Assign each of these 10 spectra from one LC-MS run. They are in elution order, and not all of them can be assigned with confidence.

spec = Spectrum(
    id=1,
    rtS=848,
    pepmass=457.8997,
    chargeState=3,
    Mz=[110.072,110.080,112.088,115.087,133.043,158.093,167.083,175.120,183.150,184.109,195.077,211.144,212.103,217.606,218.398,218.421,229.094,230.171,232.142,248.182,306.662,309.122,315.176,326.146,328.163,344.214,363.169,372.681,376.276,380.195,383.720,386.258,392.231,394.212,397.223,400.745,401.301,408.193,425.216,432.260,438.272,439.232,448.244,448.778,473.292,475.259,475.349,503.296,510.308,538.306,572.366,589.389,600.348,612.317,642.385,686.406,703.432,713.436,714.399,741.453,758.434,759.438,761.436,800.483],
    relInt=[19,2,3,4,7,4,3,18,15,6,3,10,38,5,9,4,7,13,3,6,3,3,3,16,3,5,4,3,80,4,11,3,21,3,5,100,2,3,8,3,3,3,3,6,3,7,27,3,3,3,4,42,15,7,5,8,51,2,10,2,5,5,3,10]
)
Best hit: (tmt)-NMHC(cam)PASGIR
Certainty: 90%
Elemental formula: C53[13C]4H95N18[15N]O16S2; Calculated monoisotopic mass: 1370.6750 Da; Protein: SPRY domain-containing protein 7 (Spryd7, Q5M7T2); Precursor neutral mass: 1370.677 Da
Fragment ions:
* 175.120 = y1
* 432.260 = y4
* 503.296 = y5
* 600.348 = y6
* 344.214 = b1
* 475.259 = b2
* 612.317 = b3
* 306.662 = b3 2+
* 158.093 = y1-NH3
* 110.072 = immonium H
* 112.088 = immonium R-NH3
* 133.043 = immonium C(cam)
* 230.171 = whole tag

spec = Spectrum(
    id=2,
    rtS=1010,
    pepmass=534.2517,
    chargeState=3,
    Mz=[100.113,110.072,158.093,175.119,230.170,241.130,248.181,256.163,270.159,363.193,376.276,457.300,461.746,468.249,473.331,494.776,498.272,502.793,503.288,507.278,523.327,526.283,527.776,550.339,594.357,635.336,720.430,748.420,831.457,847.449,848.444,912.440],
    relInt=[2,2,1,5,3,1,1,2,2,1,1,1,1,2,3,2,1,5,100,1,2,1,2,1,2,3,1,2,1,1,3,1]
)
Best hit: (tmt)-ATHADSGSYFC(cam)R
Certainty: 90%
Elemental formula: C65[13C]4H102N19[15N]O22S; Calculated monoisotopic mass: 1599.7303 Da; Protein: Low affinity immunoglobulin gamma Fc region receptor III-A (Fcgr3a, Q6XPU4); Precursor neutral mass: 1599.733 Da
Fragment ions:
* 175.119 = y1
* 270.159 = b3 2+
* 363.193 = b5 2+
* 158.093 = y1-NH3
* 110.072 = immonium H
* 230.170 = whole tag

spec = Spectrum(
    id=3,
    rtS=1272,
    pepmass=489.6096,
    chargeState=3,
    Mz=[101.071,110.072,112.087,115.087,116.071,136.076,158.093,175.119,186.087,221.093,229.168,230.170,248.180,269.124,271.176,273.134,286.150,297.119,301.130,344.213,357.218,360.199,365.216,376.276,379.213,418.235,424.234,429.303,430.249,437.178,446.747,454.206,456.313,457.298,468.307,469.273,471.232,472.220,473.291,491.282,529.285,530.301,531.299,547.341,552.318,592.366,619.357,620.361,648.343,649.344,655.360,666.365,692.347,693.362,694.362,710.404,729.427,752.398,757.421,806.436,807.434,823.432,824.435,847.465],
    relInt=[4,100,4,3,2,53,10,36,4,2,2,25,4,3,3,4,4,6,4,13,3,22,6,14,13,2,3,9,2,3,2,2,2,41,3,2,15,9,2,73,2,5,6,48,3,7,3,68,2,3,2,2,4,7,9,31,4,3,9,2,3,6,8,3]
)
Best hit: (tmt)-NIYHYGNK(tmt)
Certainty: 99%
Elemental formula: C62[13C]8H105N15[15N]2O17; Calculated monoisotopic mass: 1465.8083 Da; Protein: Lariat debranching enzyme (Dbr1, A6I2E0); Precursor neutral mass: 1465.807 Da
Fragment ions:
* 376.276 = y1
* 547.341 = y3
* 710.404 = y4
* 847.465 = y5
* 424.234 = y5 2+
* 344.213 = b1
* 457.298 = b2
* 620.361 = b3
* 757.421 = b4
* 379.213 = b4 2+
* 473.291 = y2-NH3
* 429.303 = a2
* 592.366 = a3
* 729.427 = a4
* 221.093 = internal YG
* 273.134 = internal YH-CO
* 301.130 = internal YH
* 110.072 = immonium H
* 136.076 = immonium Y
* 230.170 = whole tag

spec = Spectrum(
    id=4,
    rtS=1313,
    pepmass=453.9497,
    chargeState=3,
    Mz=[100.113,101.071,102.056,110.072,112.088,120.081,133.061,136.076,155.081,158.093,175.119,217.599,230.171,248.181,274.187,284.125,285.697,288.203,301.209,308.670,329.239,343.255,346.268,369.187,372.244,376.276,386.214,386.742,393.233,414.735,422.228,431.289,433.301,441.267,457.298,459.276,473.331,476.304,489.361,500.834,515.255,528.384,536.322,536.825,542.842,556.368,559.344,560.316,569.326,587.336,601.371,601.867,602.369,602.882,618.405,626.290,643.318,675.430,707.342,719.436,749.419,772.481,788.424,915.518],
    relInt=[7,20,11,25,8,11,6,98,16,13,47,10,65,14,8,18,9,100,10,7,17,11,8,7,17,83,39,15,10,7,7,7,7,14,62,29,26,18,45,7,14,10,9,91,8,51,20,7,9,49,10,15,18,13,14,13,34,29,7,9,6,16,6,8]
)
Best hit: (tmt)-LNLTTDPK(tmt)
Certainty: 75%
Precursor neutral mass: 1358.827 Da
Fragment ions:
* 376.276 = y1
* 473.331 = y2
* 343.255 = b1
* 457.298 = b2
* 772.481 = b5
* 230.171 = whole tag
Another precursor seems to contribute: (tmt)-AASQPGELK(tmt)/3 at m/z 453.61, with b2 372.244, b3 459.276, y2 489.361, b4 587.336, y3 618.405, y4 675.430

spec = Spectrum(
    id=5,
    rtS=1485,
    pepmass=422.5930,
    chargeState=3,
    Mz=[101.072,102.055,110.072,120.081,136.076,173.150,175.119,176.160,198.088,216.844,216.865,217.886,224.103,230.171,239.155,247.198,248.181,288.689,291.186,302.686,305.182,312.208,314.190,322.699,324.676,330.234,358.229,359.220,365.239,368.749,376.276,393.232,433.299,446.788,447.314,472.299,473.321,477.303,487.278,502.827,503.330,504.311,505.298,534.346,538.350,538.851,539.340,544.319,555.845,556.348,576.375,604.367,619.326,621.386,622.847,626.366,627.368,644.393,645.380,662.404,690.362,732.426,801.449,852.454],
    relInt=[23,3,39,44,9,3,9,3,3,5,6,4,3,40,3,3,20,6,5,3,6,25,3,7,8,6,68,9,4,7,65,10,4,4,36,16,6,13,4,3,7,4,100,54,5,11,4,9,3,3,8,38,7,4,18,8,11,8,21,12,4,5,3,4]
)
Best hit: (tmt)-QFVQSAK(tmt)
Certainty: 99%
Elemental formula: C52[13C]8H98N12[15N]2O15; Calculated monoisotopic mass: 1264.7545 Da; Precursor neutral mass: 1264.757 Da
Fragment ions:
* 376.276 = y1
* 447.314 = y2
* 534.346 = y3
* 662.404 = y4
* 358.229 = b1
* 505.298 = b2
* 604.367 = b3
* 732.426 = b4
* 644.393 = y4-H2O
* 645.380 = y4-NH3
* 322.699 = y4-H2O 2+
* 801.449 = b5-H2O
* 330.234 = a1
* 477.303 = a2
* 576.375 = a3
* 101.072 = immonium Q
* 120.081 = immonium F
* 230.171 = whole tag

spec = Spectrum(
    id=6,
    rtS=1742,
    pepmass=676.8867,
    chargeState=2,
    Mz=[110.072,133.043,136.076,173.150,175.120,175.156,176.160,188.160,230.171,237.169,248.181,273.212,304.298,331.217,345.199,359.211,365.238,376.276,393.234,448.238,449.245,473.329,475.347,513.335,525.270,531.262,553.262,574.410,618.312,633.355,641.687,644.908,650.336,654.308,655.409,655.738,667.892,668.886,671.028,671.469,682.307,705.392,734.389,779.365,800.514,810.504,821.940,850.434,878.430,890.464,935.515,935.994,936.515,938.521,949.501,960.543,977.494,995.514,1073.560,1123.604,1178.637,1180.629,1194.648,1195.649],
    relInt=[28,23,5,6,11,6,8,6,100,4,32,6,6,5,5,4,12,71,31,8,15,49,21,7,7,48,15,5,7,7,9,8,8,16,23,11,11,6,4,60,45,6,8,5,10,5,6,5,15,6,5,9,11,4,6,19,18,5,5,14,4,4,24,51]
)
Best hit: (tmt)-YC(cam)EPVVK(tmt)
Certainty: 99%
Elemental formula: C56[13C]8H103N11[15N]2O16S; Calculated monoisotopic mass: 1351.7576 Da; Protein: Origin recognition complex subunit 5 (Orc5, A0A0G2K6D6); Precursor neutral mass: 1351.759 Da
Fragment ions:
* 376.276 = y1
* 475.347 = y2
* 574.410 = y3
* 671.469 = y4
* 800.514 = y5
* 960.543 = y6
* 393.234 = b1
* 553.262 = b2
* 682.307 = b3
* 779.365 = b4
* 878.430 = b5
* 977.494 = b6
* 365.238 = a1
* 525.270 = a2
* 654.308 = a3
* 850.434 = a5
* 949.501 = a6
* 667.892 = parent-H2O 2+
* 133.043 = immonium C(cam)
* 136.076 = immonium Y
* 230.171 = whole tag

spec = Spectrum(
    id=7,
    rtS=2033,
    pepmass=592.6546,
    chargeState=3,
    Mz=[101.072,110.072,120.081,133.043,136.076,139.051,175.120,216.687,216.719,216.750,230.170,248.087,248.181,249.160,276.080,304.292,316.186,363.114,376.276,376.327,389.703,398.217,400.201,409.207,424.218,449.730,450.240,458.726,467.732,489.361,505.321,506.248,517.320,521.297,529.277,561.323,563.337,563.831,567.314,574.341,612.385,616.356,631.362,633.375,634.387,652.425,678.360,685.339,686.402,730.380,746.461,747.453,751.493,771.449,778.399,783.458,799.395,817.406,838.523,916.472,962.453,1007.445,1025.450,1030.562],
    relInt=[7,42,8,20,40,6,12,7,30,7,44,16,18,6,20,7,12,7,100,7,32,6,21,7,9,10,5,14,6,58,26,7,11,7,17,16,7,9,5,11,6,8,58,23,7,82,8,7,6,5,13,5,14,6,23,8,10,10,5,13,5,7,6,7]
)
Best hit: (tmt)-SVTGGM(ox)C(cam)SVYLK(tmt)
Certainty: 99%
Elemental formula: C71[13C]8H132N16[15N]2O23S2; Calculated monoisotopic mass: 1774.9363 Da; Protein: Transcription elongation factor SPT5 (Supt5h, A0A8I5ZR84); Precursor neutral mass: 1774.942 Da
Fragment ions:
* 376.276 = y1
* 489.361 = y2
* 652.425 = y3
* 751.493 = y4
* 838.523 = y5
* 730.380 = y11 2+
* 517.320 = b3
* 574.341 = b4
* 631.362 = b5
* 778.399 = b6
* 1007.445 = b8-H2O
* 133.043 = immonium C(cam)
* 136.076 = immonium Y
* 230.170 = whole tag

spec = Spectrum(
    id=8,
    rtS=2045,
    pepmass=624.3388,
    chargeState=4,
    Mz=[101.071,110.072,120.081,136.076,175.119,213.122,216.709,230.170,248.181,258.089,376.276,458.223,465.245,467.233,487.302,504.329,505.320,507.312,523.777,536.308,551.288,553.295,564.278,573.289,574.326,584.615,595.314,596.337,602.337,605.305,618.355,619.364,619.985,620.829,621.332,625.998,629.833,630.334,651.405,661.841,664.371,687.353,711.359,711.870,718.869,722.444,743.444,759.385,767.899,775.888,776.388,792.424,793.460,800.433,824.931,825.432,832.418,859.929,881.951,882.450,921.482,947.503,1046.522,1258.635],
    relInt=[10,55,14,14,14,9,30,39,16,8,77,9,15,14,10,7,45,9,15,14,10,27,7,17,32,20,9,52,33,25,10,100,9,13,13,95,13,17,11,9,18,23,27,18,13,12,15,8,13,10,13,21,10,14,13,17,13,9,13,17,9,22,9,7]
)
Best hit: (ac)-AVPETRPNHTIYINNLNEK(tmt)
Certainty: 99%
Elemental formula: C107[13C]4H177N30[15N]O34; Calculated monoisotopic mass: 2493.3179 Da; Protein: U1 small nuclear ribonucleoprotein A (Snrpa, A0A9K3Y6T2); Precursor neutral mass: 2493.326 Da
Fragment ions:
* 376.276 = y1
* 505.320 = y2
* 619.364 = y3
* 213.122 = b2
* 573.289 = b10 2+
* 629.833 = b11 2+
* 711.359 = b12 2+
* 767.899 = b13 2+
* 824.931 = b14 2+
* 881.951 = b15 2+
* 625.998 = b16 3+
* 487.302 = y2-H2O
* 602.337 = y3-NH3
* 776.388 = b7-NH3
* 564.278 = b10-H2O 2+
* 620.829 = b11-H2O 2+
* 759.385 = b13-NH3 2+
* 110.072 = immonium H
* 136.076 = immonium Y
* 230.170 = whole tag
* 621.332 = b11-H2O 2+ M+1
* 630.334 = b11 2+ M+1
* 825.432 = b14 2+ M+1
* 882.450 = b15 2+ M+1

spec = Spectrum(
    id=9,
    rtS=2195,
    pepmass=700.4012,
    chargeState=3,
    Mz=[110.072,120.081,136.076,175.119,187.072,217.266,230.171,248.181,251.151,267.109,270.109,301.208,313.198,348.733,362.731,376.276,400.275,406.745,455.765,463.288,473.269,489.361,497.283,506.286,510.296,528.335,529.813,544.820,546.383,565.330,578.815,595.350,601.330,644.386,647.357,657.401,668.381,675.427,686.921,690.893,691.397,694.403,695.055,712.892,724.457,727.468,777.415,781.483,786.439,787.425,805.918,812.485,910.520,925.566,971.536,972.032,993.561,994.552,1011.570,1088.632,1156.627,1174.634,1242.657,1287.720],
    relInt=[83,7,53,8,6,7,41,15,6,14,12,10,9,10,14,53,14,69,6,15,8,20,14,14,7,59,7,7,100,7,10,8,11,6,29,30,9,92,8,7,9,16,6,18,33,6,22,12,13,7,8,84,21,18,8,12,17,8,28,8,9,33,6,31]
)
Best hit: (tmt)-AVQPVGETYIHEGLK(tmt)
Certainty: 99%
Elemental formula: C90[13C]8H157N21[15N]2O27; Calculated monoisotopic mass: 2098.1828 Da; Protein: Anthrax toxin receptor (Antxr2, A0A8I5ZVI5); Precursor neutral mass: 2098.182 Da
Fragment ions:
* 376.276 = y1
* 489.361 = y2
* 546.383 = y3
* 675.427 = y4
* 812.485 = y5
* 406.745 = y5 2+
* 925.566 = y6
* 463.288 = y6 2+
* 1088.632 = y7
* 544.820 = y7 2+
* 595.350 = y8 2+
* 786.439 = y12 2+
* 301.208 = b1
* 400.275 = b2
* 528.335 = b3
* 724.457 = b5
* 781.483 = b6
* 910.520 = b7
* 1011.570 = b8
* 1174.634 = b9
* 1287.720 = b10
* 712.892 = b11 2+
* 777.415 = b12 2+
* 805.918 = b13 2+
* 993.561 = b8-H2O
* 994.552 = b8-NH3
* 1156.627 = b9-H2O
* 694.403 = parent-H2O 3+
* 187.072 = internal GE
* 251.151 = internal IH
* 267.109 = internal HE
* 110.072 = immonium H
* 136.076 = immonium Y
* 230.171 = whole tag

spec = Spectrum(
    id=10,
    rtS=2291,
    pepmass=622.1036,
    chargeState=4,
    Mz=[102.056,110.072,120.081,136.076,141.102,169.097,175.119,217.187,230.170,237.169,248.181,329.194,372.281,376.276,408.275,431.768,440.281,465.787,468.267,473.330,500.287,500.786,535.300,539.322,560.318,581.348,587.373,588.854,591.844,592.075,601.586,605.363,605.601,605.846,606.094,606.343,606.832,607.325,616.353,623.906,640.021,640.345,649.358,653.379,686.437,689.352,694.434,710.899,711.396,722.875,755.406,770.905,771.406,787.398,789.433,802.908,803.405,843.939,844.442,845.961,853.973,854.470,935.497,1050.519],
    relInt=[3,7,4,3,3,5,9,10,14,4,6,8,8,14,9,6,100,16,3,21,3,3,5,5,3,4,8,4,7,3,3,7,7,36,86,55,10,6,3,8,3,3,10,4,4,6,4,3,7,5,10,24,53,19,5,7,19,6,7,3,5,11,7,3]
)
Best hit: (tmt)-RLQEQNAIDM(ox)EIIVNPK(tmt)
Certainty: 90%
Elemental formula: C102[13C]8H187N27[15N]2O33S; Calculated monoisotopic mass: 2484.3776 Da; Protein: UTP--glucose-1-phosphate uridylyltransferase (Ugp2, A0A9K3Y8H8); Precursor neutral mass: 2484.385 Da
Fragment ions:
* 376.276 = y1
* 473.330 = y2
* 237.169 = y2 2+
* 587.373 = y3
* 686.437 = y4
* 535.300 = b7 2+
* 591.844 = b8 2+
* 649.358 = b9 2+
* 722.875 = b10 2+
* 787.398 = b11 2+
* 843.939 = b12 2+
* 102.056 = immonium E
* 230.170 = whole tag
* 844.442 = b12 2+ M+1

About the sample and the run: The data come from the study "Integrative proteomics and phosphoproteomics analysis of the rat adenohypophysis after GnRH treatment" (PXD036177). Sample species: Rattus norvegicus. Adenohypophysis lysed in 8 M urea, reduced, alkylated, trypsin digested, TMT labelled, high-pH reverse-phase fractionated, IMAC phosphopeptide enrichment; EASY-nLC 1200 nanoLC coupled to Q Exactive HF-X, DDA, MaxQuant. The sample: material: adenohypophysis; multiplexed conditions: negative control and GnRH (gonadorelin) treated. Peptides were generated by digestion with trypsin. Fragmentation technique: HCD.